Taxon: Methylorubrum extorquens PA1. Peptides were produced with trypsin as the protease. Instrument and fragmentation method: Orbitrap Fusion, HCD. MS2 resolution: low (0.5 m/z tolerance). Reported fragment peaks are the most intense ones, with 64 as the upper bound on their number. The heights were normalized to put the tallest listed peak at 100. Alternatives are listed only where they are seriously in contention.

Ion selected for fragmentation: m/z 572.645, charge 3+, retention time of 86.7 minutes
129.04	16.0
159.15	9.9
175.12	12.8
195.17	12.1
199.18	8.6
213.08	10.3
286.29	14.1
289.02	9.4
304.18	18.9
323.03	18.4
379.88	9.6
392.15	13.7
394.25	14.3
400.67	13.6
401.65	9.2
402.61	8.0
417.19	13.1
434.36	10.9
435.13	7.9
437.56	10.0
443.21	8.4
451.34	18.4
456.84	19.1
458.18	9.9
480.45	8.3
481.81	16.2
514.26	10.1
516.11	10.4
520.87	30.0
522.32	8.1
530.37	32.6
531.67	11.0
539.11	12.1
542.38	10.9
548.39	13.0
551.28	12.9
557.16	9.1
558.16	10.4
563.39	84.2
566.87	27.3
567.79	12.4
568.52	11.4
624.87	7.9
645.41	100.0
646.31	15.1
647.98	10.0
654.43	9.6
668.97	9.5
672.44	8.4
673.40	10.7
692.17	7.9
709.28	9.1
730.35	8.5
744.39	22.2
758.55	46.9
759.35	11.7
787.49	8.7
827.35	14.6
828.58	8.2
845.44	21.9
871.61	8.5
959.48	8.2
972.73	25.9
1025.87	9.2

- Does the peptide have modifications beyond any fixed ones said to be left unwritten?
  None to report.

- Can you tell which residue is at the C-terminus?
  That is arginine (R).

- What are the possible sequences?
  1. SKDENVATLLDLLER, 0.99

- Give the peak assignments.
  175.12 y1; 304.18 y2; 417.19 y3; 530.37 y4; 645.41 y5; 758.55 y6; 379.88 y6²⁺; 871.61 y7; 972.73 y8; 522.32 y9²⁺; 673.40 b6; 744.39 b7; 845.44 b8; 199.18 b2-NH3; 443.21 b4-NH3; 566.87 precursor-H2O³⁺; 646.31 y5 iso1; 759.35 y6 iso1

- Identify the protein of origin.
  Carrier domain-containing protein (TK0001_1772, A0A2N9ALZ0), residues 179 to 193.

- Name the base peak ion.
  You are looking at y5 at m/z 645.41, which corresponds to the last 5 residues (DLLER), charge 1+.